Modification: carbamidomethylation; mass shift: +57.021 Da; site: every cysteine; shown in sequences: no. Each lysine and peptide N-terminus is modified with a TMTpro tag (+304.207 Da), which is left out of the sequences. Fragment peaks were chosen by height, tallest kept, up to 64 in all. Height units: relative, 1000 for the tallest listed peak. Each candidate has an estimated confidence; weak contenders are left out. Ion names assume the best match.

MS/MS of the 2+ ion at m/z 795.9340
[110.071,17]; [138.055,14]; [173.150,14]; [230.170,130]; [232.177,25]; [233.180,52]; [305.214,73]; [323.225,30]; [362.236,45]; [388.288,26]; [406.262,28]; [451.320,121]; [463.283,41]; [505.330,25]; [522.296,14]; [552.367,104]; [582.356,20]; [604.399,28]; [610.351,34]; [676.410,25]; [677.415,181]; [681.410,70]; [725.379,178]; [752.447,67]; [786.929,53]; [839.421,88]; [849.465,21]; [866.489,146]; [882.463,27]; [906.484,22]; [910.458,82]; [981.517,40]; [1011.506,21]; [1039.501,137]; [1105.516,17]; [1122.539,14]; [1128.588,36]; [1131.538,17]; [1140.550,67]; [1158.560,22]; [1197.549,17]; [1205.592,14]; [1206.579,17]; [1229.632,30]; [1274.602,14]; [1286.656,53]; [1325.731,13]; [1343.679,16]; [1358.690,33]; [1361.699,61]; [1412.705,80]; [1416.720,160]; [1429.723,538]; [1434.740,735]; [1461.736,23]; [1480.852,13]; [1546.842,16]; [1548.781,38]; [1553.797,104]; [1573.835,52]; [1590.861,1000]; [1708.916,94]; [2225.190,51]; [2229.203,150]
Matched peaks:
451.320	y1
552.367	y2
681.410	y3
752.447	y4
866.489	y5
981.517	y6
1128.588	y7
1229.632	y8
362.236	b1
463.283	b2
610.351	b3
725.379	b4
839.421	b5
910.458	b6
1039.501	b7
1140.550	b8
849.465	y5-NH3
1122.539	b8-H2O
582.356	a3
882.463	a6
1011.506	a7
786.929	prec-H2O²⁺
1590.861	prec
305.214	tag ion
Candidate peptides:
1. GTFDNAETK, probability 0.99
Elemental formula: C57[13C]14H113N13[15N]4O23
Explained intensity: 46%
Measured neutral mass: 1589.853 Da
Further peaks fit a co-eluting peptide: TVVGKEEEGGDPEK (3+, m/z 796.11): b2 505.330, b3 604.399, y3 677.415, y6 906.484, b8 1480.852

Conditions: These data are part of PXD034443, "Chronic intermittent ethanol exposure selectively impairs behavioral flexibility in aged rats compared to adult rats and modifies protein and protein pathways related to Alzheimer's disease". This sample is of Rattus norvegicus origin. The sample: material: hippocampus; time: young adult (8 weeks old at start); tmt mix: ethanol gavage and water gavage rats; fraction: 21. Protein digestion was performed with trypsin. Instrument used: Q Exactive HF.